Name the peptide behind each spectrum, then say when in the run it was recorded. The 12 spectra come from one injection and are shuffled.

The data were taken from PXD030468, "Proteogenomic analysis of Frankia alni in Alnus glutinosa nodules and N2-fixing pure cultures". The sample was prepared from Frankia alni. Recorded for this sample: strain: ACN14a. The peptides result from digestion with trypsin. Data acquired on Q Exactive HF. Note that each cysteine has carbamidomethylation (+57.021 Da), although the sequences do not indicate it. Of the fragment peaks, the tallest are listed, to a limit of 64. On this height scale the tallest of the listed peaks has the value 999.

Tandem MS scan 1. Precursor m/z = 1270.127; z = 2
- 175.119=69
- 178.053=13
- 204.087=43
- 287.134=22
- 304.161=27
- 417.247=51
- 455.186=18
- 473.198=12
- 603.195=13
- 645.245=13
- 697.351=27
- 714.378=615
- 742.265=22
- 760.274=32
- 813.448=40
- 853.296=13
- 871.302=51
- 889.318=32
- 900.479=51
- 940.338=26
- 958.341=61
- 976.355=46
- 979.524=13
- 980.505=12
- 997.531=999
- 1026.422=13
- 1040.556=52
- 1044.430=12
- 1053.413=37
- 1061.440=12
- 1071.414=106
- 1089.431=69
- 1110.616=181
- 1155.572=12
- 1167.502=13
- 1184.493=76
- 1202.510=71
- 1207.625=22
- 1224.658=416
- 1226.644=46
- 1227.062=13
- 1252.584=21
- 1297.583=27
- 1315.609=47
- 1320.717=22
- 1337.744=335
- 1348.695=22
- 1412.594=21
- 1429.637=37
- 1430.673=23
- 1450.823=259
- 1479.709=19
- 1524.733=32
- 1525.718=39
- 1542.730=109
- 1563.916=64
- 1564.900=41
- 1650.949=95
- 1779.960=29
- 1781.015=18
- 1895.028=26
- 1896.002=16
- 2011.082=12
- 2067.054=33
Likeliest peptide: TGQGEGDDESIIINLPSVPAEIER (0.99)
Peak identities:
175.12,y1
287.13,b3
304.16,y2
417.25,y3
455.19,b5-H2O
473.20,b5
645.25,b7
697.35,y6-NH3
714.38,y6
742.27,b8-H2O
760.27,b8
813.45,y7
871.30,b9-H2O
889.32,b9
900.48,y8
958.34,b10-H2O
976.36,b10
979.52,y9-H2O
980.51,y9-NH3
997.53,y9
1061.44,a11
1071.41,b11-H2O
1089.43,b11
1110.62,y10
1184.49,b12-H2O
1202.51,b12
1207.63,y11-NH3
1224.66,y11
1297.58,b13-H2O
1315.61,b13
1320.72,y12-NH3
1337.74,y12
1429.64,b14
1450.82,y13
1524.73,b15-H2O
1525.72,b15-NH3
1542.73,b15
1563.92,y14
1650.95,y15
1779.96,y16
1895.03,y17
2067.05,y19
tR = 59.1 min

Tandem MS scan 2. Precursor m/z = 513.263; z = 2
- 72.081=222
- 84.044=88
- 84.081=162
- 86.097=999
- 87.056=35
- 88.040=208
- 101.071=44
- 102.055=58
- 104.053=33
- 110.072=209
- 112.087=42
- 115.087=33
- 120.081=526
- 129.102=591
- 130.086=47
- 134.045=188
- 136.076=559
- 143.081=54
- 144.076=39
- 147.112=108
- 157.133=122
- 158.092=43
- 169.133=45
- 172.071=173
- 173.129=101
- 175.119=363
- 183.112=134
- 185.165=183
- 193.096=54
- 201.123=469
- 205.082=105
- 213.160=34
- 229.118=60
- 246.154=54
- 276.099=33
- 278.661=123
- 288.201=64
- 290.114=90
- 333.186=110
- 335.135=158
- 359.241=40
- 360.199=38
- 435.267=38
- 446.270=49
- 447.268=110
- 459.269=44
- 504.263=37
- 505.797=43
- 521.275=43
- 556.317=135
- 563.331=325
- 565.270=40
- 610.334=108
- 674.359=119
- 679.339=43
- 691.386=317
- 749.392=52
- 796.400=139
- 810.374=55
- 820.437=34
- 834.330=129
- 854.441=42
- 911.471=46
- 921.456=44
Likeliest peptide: NGYQGFIAR (0.99)
Peak identities:
84.04,Q-NH3 immonium
86.10,L/I immonium
87.06,a1
101.07,Q immonium
112.09,R-NH3 immonium
120.08,F immonium
136.08,Y immonium
144.08,a2
158.09,y1-NH3
172.07,b2
175.12,y1
246.15,y2
335.14,b3
359.24,y3
563.33,y5
674.36,y6-NH3
691.39,y6
854.44,y7
911.47,y8
tR = 33.1 min

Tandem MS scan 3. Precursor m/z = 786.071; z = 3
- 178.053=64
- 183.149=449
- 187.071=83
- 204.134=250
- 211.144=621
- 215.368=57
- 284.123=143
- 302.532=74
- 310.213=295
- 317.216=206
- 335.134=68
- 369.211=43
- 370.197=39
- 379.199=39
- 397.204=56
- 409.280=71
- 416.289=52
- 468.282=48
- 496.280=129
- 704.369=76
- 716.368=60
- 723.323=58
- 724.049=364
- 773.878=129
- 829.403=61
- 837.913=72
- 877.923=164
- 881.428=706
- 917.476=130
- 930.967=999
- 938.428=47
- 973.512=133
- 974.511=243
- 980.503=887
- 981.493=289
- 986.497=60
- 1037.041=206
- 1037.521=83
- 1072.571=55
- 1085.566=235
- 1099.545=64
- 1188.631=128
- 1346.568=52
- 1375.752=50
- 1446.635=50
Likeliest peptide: GEPLVVSQDEGVRADTSAEVLGK (0.99)
Peak identities:
183.15,internal PL-CO
187.07,b2
204.13,y2
211.14,internal PL
284.12,b3
310.21,internal PLV
317.22,y3
369.21,a4
379.20,b4-H2O
397.20,b4
409.28,internal PLVV
416.29,y4
468.28,a5
496.28,b5
716.37,y14++
724.05,y21+++
773.88,y15++
829.40,y16-NH3++
837.91,y16++
881.43,y17++
930.97,y18++
980.50,y19++
1037.04,y20++
1085.57,y21++
tR = 42.2 min

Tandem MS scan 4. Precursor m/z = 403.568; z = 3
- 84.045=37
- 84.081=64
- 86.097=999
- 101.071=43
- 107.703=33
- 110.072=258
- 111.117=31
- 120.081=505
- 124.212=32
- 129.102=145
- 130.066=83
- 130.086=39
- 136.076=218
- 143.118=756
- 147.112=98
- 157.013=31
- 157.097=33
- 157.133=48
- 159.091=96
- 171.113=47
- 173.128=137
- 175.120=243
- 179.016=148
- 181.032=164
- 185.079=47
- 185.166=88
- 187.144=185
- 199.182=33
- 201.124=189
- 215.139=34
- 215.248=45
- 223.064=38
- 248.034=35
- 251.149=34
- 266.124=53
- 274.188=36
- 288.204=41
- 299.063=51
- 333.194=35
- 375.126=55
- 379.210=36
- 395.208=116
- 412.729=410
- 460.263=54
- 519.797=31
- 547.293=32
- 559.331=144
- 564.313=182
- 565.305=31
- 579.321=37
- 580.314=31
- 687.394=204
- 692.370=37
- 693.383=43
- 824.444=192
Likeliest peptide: GITIHQVWVR (0.99)
Peak identities:
84.05,Q-NH3 immonium
86.10,L/I immonium
101.07,Q immonium
110.07,H immonium
143.12,a2
159.09,W immonium
171.11,b2
175.12,y1
187.14,internal IT-CO
215.14,internal IT
251.15,internal IH
266.12,internal HQ
274.19,y2
379.21,internal IHQ
412.73,y6++
460.26,y3
519.80,y8++
559.33,y4
687.39,y5
824.44,y6
tR = 37.4 min

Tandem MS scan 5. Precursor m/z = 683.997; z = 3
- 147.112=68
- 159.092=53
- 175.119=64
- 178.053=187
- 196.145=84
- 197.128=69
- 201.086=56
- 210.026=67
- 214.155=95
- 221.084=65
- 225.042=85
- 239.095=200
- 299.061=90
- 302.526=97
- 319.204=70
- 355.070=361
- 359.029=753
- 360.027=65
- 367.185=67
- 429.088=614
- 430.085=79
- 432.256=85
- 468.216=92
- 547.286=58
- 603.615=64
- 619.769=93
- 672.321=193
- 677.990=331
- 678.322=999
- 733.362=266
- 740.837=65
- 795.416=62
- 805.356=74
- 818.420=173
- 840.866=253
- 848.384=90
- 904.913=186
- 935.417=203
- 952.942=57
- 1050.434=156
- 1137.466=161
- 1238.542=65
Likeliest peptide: QLKAEIETSDSDWDREK (0.99)
Peak identities:
147.11,y1
159.09,W immonium
201.09,internal AE
214.16,a2
367.19,y5++
432.26,y3
468.22,y7++
547.29,y4
603.62,y15+++
619.77,y10++
677.99,prec-H2O+++
678.32,prec-NH3+++
733.36,y5
740.84,y12++
795.42,b7-NH3
805.36,y13++
840.87,y14++
848.38,y6
904.91,y15++
935.42,y7
952.94,y16-NH3++
1050.43,y8
1137.47,y9
1238.54,y10
tR = 28.9 min

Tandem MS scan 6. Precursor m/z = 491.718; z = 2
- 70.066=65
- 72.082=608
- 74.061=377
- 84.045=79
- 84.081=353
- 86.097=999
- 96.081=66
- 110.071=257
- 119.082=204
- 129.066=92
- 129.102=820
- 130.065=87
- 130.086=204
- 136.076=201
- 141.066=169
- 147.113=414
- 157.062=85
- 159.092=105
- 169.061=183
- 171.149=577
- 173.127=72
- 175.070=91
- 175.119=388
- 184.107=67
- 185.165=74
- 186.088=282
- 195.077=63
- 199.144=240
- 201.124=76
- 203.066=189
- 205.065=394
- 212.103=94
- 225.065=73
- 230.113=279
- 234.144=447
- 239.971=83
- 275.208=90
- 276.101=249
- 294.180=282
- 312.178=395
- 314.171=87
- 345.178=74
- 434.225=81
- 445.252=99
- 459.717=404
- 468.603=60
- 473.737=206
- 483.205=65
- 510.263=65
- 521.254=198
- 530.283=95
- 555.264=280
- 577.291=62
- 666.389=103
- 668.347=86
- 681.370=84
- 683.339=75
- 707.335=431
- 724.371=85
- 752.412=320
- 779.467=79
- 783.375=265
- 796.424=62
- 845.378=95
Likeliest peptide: M(+15.99)GAWSAESK (0.99)
Peak identities:
84.05,E-H2O immonium
84.08,K-NH3 immonium
129.10,y1-H2O
130.09,y1-NH3
141.07,b2-CH4SO
147.11,y1
159.09,W immonium
205.07,b2
212.10,b3-CH4SO
234.14,y2
276.10,b3
345.18,y3-H2O
434.23,y4
459.72,prec-CH4SO++
483.21,prec-NH3++
521.25,y5
707.34,y6
tR = 16.1 min

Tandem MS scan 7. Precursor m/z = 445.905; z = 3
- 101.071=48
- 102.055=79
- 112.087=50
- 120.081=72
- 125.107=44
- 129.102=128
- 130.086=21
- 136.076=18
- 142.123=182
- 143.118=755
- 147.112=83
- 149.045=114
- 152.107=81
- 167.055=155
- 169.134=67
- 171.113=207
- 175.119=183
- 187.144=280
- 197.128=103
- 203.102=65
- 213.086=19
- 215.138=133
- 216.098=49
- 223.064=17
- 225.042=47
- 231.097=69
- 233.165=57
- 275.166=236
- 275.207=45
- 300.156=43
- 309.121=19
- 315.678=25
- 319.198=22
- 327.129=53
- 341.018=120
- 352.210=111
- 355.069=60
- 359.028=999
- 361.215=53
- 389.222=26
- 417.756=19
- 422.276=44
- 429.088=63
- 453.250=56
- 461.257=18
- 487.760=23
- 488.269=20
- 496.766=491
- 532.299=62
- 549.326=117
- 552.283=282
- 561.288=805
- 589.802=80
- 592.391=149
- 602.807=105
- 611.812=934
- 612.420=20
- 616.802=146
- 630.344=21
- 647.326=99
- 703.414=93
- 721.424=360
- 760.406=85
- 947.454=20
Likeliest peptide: LTESQLDAFRR (0.99)
Peak identities:
101.07,Q immonium
102.06,E immonium
112.09,R-NH3 immonium
120.08,F immonium
175.12,y1
187.14,a2
197.13,b2-H2O
203.10,internal TE-CO
213.09,internal TE-H2O
215.14,b2
216.10,internal SQ
231.10,internal TE
275.17,y4++
300.16,internal LDA
389.22,y6++
453.25,y7++
461.26,y3-NH3
487.76,y8-H2O++
496.77,y8++
532.30,y4-NH3
549.33,y4
552.28,y9-H2O++
561.29,y9++
602.81,y10-H2O++
611.81,y10++
647.33,y5-NH3
760.41,y6-NH3
tR = 32.9 min

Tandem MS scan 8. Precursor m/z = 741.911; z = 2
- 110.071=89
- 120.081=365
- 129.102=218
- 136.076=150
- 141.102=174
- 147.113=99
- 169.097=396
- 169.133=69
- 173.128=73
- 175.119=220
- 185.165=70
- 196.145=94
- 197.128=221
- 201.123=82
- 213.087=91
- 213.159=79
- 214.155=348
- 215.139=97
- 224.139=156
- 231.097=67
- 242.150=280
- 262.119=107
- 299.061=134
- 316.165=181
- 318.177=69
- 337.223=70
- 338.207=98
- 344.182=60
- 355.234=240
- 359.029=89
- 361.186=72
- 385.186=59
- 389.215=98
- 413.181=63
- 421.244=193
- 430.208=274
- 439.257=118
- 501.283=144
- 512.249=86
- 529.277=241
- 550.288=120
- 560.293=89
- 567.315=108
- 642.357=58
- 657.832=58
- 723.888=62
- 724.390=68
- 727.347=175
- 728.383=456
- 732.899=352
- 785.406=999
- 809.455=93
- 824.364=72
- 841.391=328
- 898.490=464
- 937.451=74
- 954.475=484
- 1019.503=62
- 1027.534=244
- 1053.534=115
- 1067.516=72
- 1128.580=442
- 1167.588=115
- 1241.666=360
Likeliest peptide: QLLTELGPAGWAAR (0.99)
Peak identities:
141.10,internal PA-CO
169.10,internal PA
175.12,y1
197.13,internal LT-H2O
213.09,internal TE-H2O
214.16,a2
215.14,internal LT
224.14,b2-H2O
231.10,internal TE
242.15,b2
337.22,b3-H2O
338.21,b3-NH3
344.18,internal LTE
355.23,b3
439.26,b4-NH3
560.29,y5
567.32,b5-H2O
728.38,y7
732.90,prec-H2O++
785.41,y8
898.49,y9
1027.53,y10
1128.58,y11
1241.67,y12
tR = 56.3 min

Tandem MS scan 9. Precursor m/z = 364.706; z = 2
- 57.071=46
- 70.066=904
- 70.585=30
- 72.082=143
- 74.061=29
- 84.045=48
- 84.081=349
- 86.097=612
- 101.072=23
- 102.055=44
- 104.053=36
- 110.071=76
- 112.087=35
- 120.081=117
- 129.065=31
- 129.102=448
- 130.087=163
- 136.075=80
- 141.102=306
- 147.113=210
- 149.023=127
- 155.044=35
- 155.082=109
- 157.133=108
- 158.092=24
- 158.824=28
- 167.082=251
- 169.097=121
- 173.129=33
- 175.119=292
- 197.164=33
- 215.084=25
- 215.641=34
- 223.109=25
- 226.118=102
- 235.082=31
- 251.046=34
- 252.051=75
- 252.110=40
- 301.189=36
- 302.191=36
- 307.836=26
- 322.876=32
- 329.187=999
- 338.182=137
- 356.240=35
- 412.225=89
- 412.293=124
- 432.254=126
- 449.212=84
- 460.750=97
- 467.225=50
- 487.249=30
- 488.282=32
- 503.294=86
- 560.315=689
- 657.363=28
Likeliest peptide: APGAGSLR (0.95)
Peak identities:
70.07,P immonium
86.10,L/I immonium
101.07,internal GA-CO
112.09,R-NH3 immonium
129.07,internal GA
141.10,a2
155.08,internal PG
158.09,y1-NH3
169.10,b2
175.12,y1
226.12,b3
329.19,y7++
432.25,y4
503.29,y5
560.32,y6
657.36,y7
tR = 13.1 min

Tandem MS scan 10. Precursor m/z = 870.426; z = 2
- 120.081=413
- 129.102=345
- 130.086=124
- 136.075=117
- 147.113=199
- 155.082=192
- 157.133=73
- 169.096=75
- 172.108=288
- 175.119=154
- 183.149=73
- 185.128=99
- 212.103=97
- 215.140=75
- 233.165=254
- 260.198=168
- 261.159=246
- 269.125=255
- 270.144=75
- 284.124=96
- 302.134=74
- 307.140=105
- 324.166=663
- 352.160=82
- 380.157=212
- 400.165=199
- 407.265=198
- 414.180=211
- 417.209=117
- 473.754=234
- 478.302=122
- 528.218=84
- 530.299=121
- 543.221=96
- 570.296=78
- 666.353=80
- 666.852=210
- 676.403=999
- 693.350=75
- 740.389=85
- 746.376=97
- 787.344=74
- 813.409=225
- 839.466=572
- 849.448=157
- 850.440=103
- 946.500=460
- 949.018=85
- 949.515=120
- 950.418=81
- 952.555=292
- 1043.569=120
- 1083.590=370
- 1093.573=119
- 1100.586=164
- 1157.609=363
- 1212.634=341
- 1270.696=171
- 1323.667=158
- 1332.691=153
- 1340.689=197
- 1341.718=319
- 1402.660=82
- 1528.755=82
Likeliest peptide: GGPGMQEMLYPTAFLK (0.99)
Peak identities:
120.08,F immonium
129.10,y1-H2O
130.09,y1-NH3
136.08,Y immonium
147.11,y1
155.08,internal GP
212.10,b3
233.17,internal FL-CO
260.20,y2
261.16,internal FL
269.13,b4
270.14,internal PTA
400.17,b5
407.27,y3
414.18,internal PGMQ
478.30,y4
528.22,b6
530.30,internal PTAFL
543.22,internal PGMQE
676.40,y6
813.41,y14++
839.47,y7
952.56,y8
1083.59,y9
1212.63,y10
1323.67,y11-NH3
1340.69,y11
1528.76,y13
tR = 58.8 min

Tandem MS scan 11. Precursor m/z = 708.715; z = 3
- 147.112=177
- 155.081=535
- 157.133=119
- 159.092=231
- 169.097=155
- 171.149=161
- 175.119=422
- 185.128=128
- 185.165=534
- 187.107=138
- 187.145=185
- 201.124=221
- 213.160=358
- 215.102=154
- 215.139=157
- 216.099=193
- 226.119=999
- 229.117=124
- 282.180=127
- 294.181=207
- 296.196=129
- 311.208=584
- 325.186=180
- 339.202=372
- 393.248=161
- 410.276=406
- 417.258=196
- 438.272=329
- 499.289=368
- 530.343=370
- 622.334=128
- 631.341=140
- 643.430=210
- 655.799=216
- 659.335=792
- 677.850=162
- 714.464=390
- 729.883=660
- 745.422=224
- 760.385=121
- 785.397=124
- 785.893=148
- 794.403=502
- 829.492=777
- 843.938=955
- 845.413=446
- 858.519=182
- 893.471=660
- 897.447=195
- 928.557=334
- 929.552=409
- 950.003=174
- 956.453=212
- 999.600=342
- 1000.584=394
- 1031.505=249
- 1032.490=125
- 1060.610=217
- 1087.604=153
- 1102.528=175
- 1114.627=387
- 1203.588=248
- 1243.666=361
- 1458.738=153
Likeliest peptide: GPALVVESQEDAVDAILNKR (0.99)
Peak identities:
155.08,b2
157.13,internal AL-CO
169.10,internal PA
175.12,y1
185.13,internal AL
185.17,internal LV-CO
187.11,internal VD-CO
201.12,internal VE-CO
213.16,internal LV
215.10,internal VD
216.10,internal SQ
226.12,b3
229.12,internal VE
282.18,internal PAL
311.21,a4
339.20,b4
410.28,a5
417.26,y3
438.27,b5
530.34,y4
622.33,y11++
643.43,y5
677.85,y12-NH3++
714.46,y6
729.88,y13++
785.40,y14-H2O++
785.89,y14-NH3++
794.40,y14++
829.49,y7
843.94,y15++
893.47,y16++
928.56,y8
950.00,y17++
999.60,y9
1114.63,y10
1243.67,y11
1458.74,y13
tR = 55.9 min

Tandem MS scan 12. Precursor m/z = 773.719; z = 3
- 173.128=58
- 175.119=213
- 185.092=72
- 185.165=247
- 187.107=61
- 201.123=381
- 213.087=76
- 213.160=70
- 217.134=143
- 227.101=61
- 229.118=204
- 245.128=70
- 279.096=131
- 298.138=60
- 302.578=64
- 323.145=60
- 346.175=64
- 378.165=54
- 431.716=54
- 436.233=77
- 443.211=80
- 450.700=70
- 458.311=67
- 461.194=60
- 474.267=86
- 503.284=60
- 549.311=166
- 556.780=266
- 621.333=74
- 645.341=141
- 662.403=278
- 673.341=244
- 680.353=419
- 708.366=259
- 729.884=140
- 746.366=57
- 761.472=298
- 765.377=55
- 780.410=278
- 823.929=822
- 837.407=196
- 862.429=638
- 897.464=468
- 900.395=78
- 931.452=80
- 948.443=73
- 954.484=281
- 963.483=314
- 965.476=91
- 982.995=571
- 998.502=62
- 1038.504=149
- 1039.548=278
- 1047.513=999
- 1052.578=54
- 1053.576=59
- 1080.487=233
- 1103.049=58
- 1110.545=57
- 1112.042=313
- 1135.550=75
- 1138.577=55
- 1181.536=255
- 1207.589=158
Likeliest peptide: VLHDAHPDLNPFTPFDQIDK (0.99)
Peak identities:
185.17,a2
213.16,b2
431.72,y7++
443.21,b8++
503.28,y4
556.78,b10++
645.34,a6
673.34,b6
765.38,y6
862.43,y7
963.48,y8
998.50,b9
1110.55,y9
1207.59,y10
tR = 52.2 min